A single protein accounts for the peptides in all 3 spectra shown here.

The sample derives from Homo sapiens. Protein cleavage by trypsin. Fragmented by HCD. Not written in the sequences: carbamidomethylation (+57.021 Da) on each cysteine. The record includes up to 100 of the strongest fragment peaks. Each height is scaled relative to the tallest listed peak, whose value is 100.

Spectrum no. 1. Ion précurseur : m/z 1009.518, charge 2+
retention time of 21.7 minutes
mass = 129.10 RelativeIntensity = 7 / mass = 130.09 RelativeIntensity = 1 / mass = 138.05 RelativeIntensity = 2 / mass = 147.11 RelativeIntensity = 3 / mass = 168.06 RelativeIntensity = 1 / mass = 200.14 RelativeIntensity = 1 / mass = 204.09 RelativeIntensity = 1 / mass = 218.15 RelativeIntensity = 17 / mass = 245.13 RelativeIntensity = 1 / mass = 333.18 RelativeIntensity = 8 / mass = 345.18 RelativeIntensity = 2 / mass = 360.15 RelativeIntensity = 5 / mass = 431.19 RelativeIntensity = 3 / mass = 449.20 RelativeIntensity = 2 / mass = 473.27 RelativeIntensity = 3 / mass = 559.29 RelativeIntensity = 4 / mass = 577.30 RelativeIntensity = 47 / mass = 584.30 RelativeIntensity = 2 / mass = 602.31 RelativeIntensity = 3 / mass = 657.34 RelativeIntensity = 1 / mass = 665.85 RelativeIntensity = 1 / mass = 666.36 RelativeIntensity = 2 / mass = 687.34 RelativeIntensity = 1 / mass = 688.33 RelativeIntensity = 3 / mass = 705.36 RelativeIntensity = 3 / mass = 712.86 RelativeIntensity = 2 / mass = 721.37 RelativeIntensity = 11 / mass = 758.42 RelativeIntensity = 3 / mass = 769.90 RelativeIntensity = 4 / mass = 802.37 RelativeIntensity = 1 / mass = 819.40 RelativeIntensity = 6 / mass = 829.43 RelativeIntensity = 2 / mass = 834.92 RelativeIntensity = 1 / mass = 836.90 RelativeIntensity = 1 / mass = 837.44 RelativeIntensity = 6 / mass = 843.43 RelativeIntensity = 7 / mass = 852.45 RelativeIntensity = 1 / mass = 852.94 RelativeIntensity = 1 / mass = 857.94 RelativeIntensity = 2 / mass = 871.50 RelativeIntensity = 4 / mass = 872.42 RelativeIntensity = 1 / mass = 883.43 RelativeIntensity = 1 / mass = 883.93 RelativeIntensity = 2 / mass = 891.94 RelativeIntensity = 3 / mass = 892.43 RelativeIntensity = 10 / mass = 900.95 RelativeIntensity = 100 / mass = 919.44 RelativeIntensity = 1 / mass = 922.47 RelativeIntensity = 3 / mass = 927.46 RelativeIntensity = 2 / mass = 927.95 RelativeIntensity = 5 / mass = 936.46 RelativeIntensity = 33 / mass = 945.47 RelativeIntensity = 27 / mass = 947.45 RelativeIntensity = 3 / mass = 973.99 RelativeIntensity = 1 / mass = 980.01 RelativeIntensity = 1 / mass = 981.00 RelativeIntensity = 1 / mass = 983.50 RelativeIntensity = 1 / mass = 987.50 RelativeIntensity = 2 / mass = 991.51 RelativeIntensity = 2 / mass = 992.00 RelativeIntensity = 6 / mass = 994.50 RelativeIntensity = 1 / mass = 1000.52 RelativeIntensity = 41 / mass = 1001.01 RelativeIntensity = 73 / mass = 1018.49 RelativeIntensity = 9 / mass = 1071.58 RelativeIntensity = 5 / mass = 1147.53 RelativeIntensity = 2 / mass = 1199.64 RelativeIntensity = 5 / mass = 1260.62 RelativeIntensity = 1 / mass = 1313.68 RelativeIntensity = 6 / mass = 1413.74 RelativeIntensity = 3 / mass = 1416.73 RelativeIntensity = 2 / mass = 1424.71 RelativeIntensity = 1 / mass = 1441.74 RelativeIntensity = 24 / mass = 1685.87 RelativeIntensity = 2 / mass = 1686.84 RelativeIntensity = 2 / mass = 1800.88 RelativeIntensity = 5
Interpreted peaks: 147.11: y1, 218.15: y2, 333.18: y3, 577.30: y5, 705.36: y6, 819.40: y7, 947.45: y8, 1018.49: y9, 1147.53: y10, 1260.62: y11, 1416.73: y12, 837.44: y14++, 945.47: y16++, 345.18: b3, 473.27: b4, 602.31: b5, 758.42: b6, 871.50: b7, 1071.58: b9, 1199.64: b10, 1313.68: b11, 657.34: b11++, 1441.74: b12, 721.37: b12++, 769.90: b13++, 1685.87: b14, 843.43: b14++, 1800.88: b15, 900.95: b15++, 936.46: b16++, 129.10: y1-H2O, 130.09: y1-NH3, 200.14: y2-H2O, 559.29: y5-H2O, 687.34: y6-H2O, 688.33: y6-NH3, 802.37: y7-NH3, 584.30: b5-H2O, 1424.71: b12-NH3, 712.86: b12-NH3++, 834.92: b14-NH3++, 891.94: b15-H2O++, 892.43: b15-NH3++, 927.46: b16-H2O++, 927.95: b16-NH3++, 1413.74: a12, 1000.52: p-H2O++, 1001.01: p-NH3++, 245.13: int PF, 360.15: int PFD, 431.19: int PFDA
Peptide matches:
1. KSEKERIEAQNQPFDAK | firm

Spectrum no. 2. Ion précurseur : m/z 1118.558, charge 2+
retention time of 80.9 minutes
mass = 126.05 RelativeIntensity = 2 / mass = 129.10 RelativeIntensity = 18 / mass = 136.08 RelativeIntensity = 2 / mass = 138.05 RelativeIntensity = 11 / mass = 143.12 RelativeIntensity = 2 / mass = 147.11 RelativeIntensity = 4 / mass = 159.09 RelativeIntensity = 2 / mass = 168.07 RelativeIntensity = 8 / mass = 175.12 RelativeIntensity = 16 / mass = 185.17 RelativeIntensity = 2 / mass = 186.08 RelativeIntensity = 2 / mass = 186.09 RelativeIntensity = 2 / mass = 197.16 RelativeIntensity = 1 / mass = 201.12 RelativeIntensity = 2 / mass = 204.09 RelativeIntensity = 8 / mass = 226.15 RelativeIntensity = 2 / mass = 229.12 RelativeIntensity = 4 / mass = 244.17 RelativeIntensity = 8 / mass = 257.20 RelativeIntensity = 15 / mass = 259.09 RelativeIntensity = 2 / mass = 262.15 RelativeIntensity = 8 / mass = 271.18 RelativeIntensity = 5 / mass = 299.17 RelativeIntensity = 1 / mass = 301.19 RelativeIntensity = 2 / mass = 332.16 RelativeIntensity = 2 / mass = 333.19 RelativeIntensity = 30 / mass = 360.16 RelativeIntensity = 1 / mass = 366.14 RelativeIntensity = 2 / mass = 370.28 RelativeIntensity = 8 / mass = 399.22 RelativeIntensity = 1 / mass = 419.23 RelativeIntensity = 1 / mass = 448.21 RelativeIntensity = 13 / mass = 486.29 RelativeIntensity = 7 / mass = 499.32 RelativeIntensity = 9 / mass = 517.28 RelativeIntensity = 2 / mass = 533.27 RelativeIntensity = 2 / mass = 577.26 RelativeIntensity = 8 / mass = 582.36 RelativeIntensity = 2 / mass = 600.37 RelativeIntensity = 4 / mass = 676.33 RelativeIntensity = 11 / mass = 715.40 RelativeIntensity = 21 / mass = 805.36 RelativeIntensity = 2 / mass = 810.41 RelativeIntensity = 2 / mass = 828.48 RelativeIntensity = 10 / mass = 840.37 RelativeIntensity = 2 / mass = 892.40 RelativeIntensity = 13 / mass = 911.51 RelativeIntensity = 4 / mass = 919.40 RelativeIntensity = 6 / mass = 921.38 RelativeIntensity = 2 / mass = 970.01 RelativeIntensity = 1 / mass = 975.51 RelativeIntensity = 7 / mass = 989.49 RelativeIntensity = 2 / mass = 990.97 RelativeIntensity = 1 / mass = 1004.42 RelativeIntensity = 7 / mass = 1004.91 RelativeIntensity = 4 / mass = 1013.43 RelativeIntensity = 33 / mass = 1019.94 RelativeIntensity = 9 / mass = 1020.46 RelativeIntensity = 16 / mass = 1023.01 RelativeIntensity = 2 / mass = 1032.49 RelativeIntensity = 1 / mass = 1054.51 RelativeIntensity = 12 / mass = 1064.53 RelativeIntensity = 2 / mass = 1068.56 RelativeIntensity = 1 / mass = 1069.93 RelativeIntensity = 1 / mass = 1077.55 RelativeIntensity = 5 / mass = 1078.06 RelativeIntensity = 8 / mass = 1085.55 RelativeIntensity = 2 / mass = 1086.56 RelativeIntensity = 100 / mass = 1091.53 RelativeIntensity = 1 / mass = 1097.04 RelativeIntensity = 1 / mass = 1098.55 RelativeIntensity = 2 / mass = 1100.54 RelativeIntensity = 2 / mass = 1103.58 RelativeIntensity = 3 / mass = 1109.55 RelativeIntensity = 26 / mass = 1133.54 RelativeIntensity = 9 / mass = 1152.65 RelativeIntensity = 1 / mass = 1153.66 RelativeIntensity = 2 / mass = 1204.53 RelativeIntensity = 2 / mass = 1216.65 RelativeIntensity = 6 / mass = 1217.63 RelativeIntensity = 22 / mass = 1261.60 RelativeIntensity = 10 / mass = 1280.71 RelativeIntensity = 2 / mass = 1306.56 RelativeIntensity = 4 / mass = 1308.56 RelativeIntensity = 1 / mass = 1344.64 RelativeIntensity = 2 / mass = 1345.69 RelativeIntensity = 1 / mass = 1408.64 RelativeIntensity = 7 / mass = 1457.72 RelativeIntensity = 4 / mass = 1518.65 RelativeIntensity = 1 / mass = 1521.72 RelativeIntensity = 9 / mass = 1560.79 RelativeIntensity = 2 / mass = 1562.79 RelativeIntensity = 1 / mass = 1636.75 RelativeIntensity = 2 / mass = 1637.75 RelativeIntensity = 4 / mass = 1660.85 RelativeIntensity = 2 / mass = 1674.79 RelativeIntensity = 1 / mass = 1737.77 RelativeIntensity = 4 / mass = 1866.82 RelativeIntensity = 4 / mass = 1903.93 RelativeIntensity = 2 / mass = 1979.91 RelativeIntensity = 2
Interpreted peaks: 175.12: y1, 262.15: y2, 333.19: y3, 448.21: y4, 577.26: y5, 676.33: y6, 805.36: y7, 892.40: y8, 1020.46: y9, 1133.54: y10, 1261.60: y11, 1408.64: y12, 1521.72: y13, 1636.75: y14, 1866.82: y16, 1979.91: y17, 1054.51: y18++, 257.20: b2, 370.28: b3, 499.32: b4, 600.37: b5, 715.40: b6, 828.48: b7, 975.51: b8, 1103.58: b9, 1216.65: b10, 1560.79: b13, 1903.93: b16, 1344.64: y12-CH4SO, 1457.72: y13-CH4SO, 582.36: b5-H2O, 911.51: b8-CH4SO, 1085.55: b9-H2O, 1086.56: b9-NH3, 1152.65: b10-CH4SO, 1280.71: b11-CH4SO, 1109.55: p-H2O++, 201.12: int DL-CO, 229.12: int DL, 1153.66: b10-CH4SO M+1, 1637.75: y14 M+1
Peptide matches:
1. KKLETDLM[Oxidation]QLQSEVEDASR | firm

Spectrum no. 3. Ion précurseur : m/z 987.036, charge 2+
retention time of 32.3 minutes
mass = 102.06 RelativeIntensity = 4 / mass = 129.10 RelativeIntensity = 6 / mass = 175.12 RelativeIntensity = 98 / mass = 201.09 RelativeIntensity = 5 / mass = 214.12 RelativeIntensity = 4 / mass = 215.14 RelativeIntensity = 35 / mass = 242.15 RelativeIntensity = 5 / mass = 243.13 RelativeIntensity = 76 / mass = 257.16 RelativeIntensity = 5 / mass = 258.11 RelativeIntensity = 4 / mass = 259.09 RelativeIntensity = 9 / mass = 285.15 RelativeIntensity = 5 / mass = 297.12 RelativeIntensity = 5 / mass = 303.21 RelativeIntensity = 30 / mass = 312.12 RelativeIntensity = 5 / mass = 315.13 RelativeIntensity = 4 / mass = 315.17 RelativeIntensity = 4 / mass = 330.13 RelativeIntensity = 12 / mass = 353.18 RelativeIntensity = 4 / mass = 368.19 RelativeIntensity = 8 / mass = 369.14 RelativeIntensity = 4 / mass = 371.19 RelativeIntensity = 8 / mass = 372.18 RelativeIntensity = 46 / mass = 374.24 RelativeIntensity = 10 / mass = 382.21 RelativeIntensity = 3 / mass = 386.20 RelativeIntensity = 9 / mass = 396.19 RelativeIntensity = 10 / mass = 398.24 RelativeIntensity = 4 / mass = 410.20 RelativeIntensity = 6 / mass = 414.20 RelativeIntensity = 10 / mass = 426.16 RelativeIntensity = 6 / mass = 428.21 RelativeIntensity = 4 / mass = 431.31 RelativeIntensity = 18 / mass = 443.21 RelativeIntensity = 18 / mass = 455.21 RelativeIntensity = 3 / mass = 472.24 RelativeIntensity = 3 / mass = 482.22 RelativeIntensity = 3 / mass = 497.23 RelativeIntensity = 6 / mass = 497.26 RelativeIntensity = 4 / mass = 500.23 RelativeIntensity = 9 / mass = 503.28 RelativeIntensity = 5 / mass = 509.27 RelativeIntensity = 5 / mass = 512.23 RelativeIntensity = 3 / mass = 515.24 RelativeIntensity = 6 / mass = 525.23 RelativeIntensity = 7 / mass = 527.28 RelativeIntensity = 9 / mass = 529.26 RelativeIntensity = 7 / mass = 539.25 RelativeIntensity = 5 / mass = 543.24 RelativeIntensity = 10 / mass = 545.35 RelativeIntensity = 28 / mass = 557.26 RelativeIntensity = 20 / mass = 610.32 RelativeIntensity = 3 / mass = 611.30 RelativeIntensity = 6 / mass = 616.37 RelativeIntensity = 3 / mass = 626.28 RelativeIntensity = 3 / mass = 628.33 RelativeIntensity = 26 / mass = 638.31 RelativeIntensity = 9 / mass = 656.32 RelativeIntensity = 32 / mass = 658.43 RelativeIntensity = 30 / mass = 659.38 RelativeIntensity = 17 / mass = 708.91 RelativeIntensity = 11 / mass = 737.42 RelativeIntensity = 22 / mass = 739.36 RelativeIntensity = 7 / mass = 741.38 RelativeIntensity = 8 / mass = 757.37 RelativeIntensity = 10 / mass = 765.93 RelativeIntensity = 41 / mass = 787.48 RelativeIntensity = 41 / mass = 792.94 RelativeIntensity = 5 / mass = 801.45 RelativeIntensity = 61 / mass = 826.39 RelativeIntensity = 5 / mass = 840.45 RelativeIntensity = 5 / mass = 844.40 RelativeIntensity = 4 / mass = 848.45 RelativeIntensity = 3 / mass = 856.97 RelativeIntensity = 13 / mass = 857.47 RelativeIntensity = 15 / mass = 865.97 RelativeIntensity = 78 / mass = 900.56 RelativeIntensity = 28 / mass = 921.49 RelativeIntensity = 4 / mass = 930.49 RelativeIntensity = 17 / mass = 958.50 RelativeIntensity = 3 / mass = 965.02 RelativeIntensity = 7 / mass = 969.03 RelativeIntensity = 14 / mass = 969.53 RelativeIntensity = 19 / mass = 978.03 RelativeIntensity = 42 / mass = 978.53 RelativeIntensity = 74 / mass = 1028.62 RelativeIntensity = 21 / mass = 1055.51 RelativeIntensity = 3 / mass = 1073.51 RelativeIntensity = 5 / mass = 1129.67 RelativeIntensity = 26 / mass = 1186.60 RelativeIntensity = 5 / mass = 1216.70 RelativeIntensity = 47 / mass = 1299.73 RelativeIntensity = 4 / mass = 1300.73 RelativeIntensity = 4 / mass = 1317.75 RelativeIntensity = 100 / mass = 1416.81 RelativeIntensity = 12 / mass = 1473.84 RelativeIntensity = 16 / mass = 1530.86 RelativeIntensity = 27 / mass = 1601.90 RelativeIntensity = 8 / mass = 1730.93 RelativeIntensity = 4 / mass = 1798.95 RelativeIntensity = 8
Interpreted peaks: 175.12: y1, 303.21: y2, 431.31: y3, 545.35: y4, 658.43: y5, 787.48: y6, 900.56: y7, 1028.62: y8, 1129.67: y9, 1216.70: y10, 1317.75: y11, 659.38: y11++, 1416.81: y12, 708.91: y12++, 1473.84: y13, 737.42: y13++, 1530.86: y14, 765.93: y14++, 1601.90: y15, 801.45: y15++, 1730.93: y16, 865.97: y16++, 930.49: y17++, 243.13: b2, 372.18: b3, 443.21: b4, 500.23: b5, 557.26: b6, 656.32: b7, 757.37: b8, 844.40: b9, 1073.51: b11, 1186.60: b12, 1798.95: b17, 1299.73: y11-H2O, 1300.73: y11-NH3, 792.94: y15-NH3++, 856.97: y16-H2O++, 857.47: y16-NH3++, 921.49: y17-H2O++, 482.22: b5-H2O, 539.25: b6-H2O, 638.31: b7-H2O, 739.36: b8-H2O, 826.39: b9-H2O, 1055.51: b11-H2O, 215.14: a2, 472.24: a5, 529.26: a6, 628.33: a7, 978.03: p-H2O++, 978.53: p-NH3++, 201.09: int EA, 214.12: int GGV, 242.15: int QI, 258.11: int EAG, 259.09: int EE, 285.15: int AGGV, 312.12: int EEA-H2O, 315.13: int EAGG, 315.17: int GGVT, 330.13: int EEA, 353.18: int QIE-H2O, 371.19: int QIE, 102.06: Imm-E
Peptide matches:
1. LEEAGGVTSTQIELNKKR | firm

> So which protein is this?
Myosin-3 (MYH3, P11055).